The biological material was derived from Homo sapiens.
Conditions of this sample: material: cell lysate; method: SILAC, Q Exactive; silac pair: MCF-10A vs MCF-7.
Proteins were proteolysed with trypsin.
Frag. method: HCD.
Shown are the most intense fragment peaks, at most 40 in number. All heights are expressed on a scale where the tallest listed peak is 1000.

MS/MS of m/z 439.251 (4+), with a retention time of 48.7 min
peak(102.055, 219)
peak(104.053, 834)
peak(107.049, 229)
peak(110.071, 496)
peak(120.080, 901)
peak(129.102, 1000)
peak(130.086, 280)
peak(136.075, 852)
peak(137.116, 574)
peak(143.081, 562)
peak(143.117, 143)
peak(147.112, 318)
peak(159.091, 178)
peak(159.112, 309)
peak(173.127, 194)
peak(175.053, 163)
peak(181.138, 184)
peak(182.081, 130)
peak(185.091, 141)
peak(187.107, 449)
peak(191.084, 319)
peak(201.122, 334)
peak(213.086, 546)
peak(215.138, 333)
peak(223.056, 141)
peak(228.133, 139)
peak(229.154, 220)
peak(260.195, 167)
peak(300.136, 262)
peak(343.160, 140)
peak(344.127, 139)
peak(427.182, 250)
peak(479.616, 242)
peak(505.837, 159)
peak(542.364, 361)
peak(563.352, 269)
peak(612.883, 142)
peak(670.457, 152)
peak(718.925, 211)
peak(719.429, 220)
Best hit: VSMPDVDLNLKGPKLK [secure, 99%]
Modifications: none; Explained intensity: 46%; From protein: Neuroblast differentiation-associated protein AHNAK (AHNAK, Q09666); Protein positions: 1781-1796; Taxon: Homo sapiens; Observed mass: 1752.975 Da; Order taken from the database: V1-S2, P4-D5, L8-L10, G12-K14
Assigned peaks:
peak(102.055, 219) unassigned
peak(104.053, 834) imm. M
peak(107.049, 229) unassigned
peak(110.071, 496) unassigned
peak(120.080, 901) unassigned
peak(129.102, 1000) y1-H2O
peak(130.086, 280) y1-NH3
peak(136.075, 852) unassigned
peak(137.116, 574) unassigned
peak(143.081, 562) unassigned
peak(143.117, 143) unassigned
peak(147.112, 318) y1
peak(159.091, 178) unassigned
peak(159.112, 309) a2
peak(173.127, 194) unassigned
peak(175.053, 163) unassigned
peak(181.138, 184) unassigned
peak(182.081, 130) unassigned
peak(185.091, 141) unassigned
peak(187.107, 449) b2
peak(191.084, 319) unassigned
peak(201.122, 334) unassigned
peak(213.086, 546) unassigned
peak(215.138, 333) unassigned
peak(223.056, 141) unassigned
peak(228.133, 139) unassigned
peak(229.154, 220) unassigned
peak(260.195, 167) y2
peak(300.136, 262) b3-H2O
peak(343.160, 140) internal DLN
peak(344.127, 139) internal MPD
peak(427.182, 250) internal PDVD
peak(479.616, 242) y13³⁺
peak(505.837, 159) y9²⁺
peak(542.364, 361) y5
peak(563.352, 269) y10²⁺
peak(612.883, 142) y11²⁺
peak(670.457, 152) y6
peak(718.925, 211) y13²⁺
peak(719.429, 220) y13²⁺ 13C